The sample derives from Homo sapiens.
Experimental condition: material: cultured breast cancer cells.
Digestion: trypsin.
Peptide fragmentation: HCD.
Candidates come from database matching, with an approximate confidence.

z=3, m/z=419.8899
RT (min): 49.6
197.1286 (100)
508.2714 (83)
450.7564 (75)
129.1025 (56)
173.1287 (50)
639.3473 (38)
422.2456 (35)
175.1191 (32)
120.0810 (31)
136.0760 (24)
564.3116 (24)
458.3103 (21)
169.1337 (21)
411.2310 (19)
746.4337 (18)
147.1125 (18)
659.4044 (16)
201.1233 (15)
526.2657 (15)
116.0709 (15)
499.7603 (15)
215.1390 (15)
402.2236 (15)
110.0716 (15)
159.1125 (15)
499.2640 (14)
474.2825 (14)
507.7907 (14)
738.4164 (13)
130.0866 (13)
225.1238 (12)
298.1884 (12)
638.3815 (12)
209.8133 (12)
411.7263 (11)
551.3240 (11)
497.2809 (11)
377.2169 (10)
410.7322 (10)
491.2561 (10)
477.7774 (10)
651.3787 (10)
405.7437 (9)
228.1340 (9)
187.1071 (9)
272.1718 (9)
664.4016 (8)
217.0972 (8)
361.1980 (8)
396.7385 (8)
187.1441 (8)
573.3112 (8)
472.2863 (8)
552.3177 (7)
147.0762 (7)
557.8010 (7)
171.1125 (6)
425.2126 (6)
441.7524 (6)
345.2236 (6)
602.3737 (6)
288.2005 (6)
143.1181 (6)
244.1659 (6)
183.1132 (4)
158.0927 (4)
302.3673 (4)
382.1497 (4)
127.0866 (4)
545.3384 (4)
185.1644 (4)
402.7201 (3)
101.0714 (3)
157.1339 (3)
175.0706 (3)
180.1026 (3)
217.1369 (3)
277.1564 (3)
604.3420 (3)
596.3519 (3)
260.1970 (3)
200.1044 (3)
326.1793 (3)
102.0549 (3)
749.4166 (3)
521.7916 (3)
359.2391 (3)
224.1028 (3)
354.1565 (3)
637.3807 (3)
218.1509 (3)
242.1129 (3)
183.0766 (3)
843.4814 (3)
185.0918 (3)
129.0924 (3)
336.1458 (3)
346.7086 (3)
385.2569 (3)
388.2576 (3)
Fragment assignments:
- 116.0709: a1
- 158.0927: y1-NH3
- 175.1191: y1
- 215.1390: a2
- 224.1028: internal-GPS-H2O
- 225.1238: b2-H2O
- 242.1129: internal-GPS
- 361.1980: y2
- 422.2456: y7^2
- 441.7524: y8-H2O^2
- 450.7564: y8^2
- 474.2825: y3
- 499.2640: y9-H2O^2
- 499.7603: y9-NH3^2
- 508.2714: y9^2
- 557.8010: y10^2
- 602.3737: y4
- 659.4044: y5
- 746.4337: y6
- 843.4814: y7
Assignment: (+42.01)-TVDGPSGKLWR (0.99)
PTMs: acetylation on the N-terminus | Precursor mass error: -2.8 ppm | Protein match: Glyceraldehyde-3-phosphate dehydrogenase (GAPDH, P04406) | Protein positions: 187-197 | Measured neutral mass: 1256.648 Da | Order not fixed by the main ion series: none